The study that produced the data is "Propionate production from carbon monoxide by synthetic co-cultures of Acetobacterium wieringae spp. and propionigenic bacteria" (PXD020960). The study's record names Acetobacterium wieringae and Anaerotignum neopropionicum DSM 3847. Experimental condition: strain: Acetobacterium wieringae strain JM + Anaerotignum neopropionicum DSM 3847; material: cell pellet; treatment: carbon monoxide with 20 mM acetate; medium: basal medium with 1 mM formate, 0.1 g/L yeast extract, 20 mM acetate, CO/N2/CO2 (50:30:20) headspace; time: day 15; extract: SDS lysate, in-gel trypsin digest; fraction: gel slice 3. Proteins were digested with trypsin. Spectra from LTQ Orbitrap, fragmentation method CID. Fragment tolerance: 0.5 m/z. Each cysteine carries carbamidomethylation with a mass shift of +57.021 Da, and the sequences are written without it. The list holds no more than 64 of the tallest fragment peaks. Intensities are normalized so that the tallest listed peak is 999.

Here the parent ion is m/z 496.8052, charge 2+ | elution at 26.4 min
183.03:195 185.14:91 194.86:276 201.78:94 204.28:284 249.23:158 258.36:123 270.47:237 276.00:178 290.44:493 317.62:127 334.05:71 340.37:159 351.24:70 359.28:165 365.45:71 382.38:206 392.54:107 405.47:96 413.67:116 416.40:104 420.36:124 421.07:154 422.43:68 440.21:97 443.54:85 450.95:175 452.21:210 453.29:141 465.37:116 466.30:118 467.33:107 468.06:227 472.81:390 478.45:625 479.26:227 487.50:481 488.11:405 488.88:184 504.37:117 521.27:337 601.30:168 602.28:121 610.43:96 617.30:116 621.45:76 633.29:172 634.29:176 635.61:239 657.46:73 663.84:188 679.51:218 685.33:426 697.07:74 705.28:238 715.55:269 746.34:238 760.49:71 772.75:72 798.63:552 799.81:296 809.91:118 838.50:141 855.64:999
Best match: HGLNVIAIR
Confidence: secure, 99%
PTMs: none
Formula: C44H77N15O11
Monoisotopic mass: 991.5927 Da
Matched intensity: 30%
Order not fixed by the main ion series: I8-R9
Peaks accounted for:
855.64	y8+
798.63	y7+
487.50	prec-H2O++
685.33	y6+
521.27	b5+
799.81	y7+ isotope
705.28	b7+
634.29	b6+
359.28	y3+
617.30	b6-NH3+
422.43	b4+